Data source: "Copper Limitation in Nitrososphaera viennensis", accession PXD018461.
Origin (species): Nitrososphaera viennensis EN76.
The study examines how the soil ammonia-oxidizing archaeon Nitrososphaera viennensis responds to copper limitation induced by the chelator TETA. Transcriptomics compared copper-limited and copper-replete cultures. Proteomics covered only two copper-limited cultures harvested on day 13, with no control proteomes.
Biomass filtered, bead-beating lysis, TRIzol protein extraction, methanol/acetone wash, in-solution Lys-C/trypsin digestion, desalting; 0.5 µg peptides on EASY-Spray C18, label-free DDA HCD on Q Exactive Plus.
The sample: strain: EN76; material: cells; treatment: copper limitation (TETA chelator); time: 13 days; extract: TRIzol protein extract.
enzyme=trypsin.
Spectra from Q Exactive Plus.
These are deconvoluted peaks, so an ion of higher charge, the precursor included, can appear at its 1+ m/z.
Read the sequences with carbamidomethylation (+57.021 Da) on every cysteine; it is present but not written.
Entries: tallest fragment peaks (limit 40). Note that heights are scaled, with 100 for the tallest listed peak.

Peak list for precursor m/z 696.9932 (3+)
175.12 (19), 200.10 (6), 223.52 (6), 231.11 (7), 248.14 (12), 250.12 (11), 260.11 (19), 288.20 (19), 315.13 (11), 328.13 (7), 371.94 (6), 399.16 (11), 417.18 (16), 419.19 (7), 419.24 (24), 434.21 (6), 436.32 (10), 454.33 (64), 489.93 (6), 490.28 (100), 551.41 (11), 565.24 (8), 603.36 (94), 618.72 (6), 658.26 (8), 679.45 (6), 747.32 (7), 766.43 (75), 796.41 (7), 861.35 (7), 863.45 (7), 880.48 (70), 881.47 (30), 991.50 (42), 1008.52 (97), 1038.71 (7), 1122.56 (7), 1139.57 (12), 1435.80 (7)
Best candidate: QFSAMQADAMQNYLAMLR
Chance of being right: 99%
Next best: nothing close
Modified residues: none; Elemental formula: C89H141N25O27S3; Theoretical neutral mass: 2087.9591 Da; Backbone bonds with an ion: 11 of 17; Protein: SpoVT-AbrB domain-containing protein (NVIE_002490, A0A060HGI1); Protein's organism: Nitrososphaera viennensis; Order not shown by the fragments: Q1-A4, Q6-A9
What each peak is:
m/z 175.12: y1
m/z 200.10: QA internal
m/z 248.14: a2
m/z 260.11: MQ internal
m/z 288.20: y2
m/z 315.13: QAD internal
m/z 417.18: b4-NH3
m/z 419.24: y3
m/z 434.21: b4
m/z 490.28: y4
m/z 565.24: b5
m/z 603.36: y5
m/z 747.32: b7-NH3
m/z 766.43: y6
m/z 861.35: b8-H2O
m/z 863.45: y7-NH3
m/z 880.48: y7
m/z 991.50: y8-NH3
m/z 1008.52: y8
m/z 1122.56: y9-NH3
m/z 1139.57: y9